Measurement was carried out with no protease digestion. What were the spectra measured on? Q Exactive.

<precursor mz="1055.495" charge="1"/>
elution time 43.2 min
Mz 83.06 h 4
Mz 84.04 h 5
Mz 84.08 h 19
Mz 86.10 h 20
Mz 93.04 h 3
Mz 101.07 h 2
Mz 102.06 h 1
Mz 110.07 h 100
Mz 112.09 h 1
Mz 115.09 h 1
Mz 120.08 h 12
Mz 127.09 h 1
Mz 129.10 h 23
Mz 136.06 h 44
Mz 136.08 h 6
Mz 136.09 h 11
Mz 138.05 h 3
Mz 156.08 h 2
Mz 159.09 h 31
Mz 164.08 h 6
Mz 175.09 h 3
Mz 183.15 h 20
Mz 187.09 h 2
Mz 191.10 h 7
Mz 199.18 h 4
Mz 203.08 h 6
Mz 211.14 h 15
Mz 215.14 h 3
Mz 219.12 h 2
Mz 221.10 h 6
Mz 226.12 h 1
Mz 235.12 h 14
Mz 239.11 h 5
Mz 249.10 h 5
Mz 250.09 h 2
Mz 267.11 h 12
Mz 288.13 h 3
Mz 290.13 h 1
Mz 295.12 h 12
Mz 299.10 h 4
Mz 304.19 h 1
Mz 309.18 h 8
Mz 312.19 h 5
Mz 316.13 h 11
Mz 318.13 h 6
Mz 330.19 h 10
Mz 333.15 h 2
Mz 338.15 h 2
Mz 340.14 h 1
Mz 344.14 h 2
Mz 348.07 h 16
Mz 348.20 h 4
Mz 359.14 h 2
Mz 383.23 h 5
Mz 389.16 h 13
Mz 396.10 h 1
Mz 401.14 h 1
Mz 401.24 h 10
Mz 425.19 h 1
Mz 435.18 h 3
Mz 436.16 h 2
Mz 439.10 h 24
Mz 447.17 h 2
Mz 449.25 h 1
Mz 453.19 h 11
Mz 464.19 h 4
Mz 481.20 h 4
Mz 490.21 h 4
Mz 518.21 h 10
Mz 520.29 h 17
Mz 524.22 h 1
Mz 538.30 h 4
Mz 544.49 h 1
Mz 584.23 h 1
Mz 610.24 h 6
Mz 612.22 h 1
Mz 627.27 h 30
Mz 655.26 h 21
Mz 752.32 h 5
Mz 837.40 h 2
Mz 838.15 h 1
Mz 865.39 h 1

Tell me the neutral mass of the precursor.
1054.488 Da, obtained as 1 × (m/z − 1.00728).

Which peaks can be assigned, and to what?
y2 +TA at 191.10, y3 +I at 304.19, y4 +P at 401.24, y5 +H at 538.30, b2 +AM at 203.08, b3 +W at 389.16, b4 +E at 518.21, b5 +H at 655.26, b6 +P at 752.32, b7 +I at 865.39, y4-H2O at 383.23, y5-H2O at 520.29, a2 at 175.09, a4 at 490.21, a5 at 627.27, a7 at 837.40, internal-PIT at 312.19, internal-HPI at 348.20, internal-WEH-H2O at 435.18, internal-MWE at 447.17, internal-HPIT at 449.25, internal-WEH at 453.19, internal-MWEH at 584.23, immonium E-H2O at 84.04, immonium L/I at 86.10, immonium E at 102.06, immonium H at 110.07, immonium W at 159.09

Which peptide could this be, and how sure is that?
AMWEHPITA (99%)

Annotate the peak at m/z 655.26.
The annotation at m/z 655.26 is b5, which stands for the first 5 residues (AMWEH), charge 1+.